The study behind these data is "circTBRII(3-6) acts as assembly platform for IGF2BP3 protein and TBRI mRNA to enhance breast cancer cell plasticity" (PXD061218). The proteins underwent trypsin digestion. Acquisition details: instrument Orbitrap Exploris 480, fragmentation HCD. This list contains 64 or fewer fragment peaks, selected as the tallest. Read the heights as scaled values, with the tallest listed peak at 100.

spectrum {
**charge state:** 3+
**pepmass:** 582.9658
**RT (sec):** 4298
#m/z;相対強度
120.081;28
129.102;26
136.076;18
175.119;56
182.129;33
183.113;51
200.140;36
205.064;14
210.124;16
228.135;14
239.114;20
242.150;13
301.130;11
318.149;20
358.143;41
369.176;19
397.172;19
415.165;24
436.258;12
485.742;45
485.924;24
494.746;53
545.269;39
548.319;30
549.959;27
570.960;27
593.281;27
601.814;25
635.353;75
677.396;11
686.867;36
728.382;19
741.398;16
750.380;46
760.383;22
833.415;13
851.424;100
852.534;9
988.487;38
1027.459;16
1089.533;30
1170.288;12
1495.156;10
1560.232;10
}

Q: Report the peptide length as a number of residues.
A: Length: 15 residues.

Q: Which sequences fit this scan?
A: {"QVM[+15.9949]GLITHTDSPYIR": "99%"}

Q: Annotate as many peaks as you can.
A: 851.424 y7; 635.353 y5; 175.119 y1; 494.746 y8++; 750.380 y6; 485.742 y8-H2O++; 358.143 b3-NH3; 988.487 y8; 686.867 y12++; 200.140 a2; 548.319 y4; 1089.533 y9; 601.814 y10++; 415.165 b4-NH3; 760.383 y13++; 318.149 M[+15.9949]GL internal; 239.114 TH internal; 728.382 y13-CH4SO++; 136.076 imm(Y); 741.398 b7-H2O; 210.124 b2-H2O; 205.064 M[+15.9949]G internal; 228.135 b2; 833.415 y7-H2O

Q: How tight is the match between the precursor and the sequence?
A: From the calculated m/z, 582.9663, an error of -0.8 ppm follows.

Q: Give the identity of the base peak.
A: The peak at m/z 851.424 comes from y7, that is, the last 7 residues (TDSPYIR), charge 1+.